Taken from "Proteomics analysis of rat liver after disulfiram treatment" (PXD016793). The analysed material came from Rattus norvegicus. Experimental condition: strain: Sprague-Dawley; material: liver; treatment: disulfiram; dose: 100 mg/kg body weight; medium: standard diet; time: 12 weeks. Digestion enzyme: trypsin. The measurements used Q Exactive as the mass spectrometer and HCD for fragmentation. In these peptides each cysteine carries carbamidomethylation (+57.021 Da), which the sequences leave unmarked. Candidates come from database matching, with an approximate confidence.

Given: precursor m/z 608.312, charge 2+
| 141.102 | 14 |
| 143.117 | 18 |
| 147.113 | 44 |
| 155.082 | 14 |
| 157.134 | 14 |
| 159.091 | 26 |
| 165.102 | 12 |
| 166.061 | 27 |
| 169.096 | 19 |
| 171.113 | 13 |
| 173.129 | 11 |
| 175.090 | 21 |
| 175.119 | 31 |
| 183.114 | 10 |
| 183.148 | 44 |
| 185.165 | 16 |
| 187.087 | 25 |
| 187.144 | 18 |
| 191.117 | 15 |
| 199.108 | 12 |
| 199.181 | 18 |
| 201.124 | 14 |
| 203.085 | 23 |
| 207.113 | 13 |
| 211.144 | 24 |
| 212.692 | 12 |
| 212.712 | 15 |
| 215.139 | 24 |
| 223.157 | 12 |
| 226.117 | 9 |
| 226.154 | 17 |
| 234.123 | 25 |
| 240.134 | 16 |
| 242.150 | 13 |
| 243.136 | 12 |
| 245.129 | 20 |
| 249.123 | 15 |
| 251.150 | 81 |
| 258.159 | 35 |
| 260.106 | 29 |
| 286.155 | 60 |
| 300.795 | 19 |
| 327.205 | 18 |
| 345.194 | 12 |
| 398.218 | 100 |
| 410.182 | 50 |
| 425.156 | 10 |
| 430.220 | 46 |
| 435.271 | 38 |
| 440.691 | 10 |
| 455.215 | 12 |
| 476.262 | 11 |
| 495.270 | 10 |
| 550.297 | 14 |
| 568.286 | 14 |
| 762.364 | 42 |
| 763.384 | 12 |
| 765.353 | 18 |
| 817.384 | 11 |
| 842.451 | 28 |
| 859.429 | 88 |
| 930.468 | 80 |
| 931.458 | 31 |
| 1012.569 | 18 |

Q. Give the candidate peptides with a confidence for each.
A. VWAPPDDFRI, probability 98%

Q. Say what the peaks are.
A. {"Imm-W": 159.09, "a2": 258.16, "b2": 286.16, "y7++": 430.22, "y3": 435.27, "y4": 550.30, "y7": 859.43, "y8": 930.47}

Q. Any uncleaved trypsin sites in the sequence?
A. 1 missed: after R9.

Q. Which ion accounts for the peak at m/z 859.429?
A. m/z 859.429 is assigned as y7, that is, the last 7 residues (PPDDFRI), charge 1+.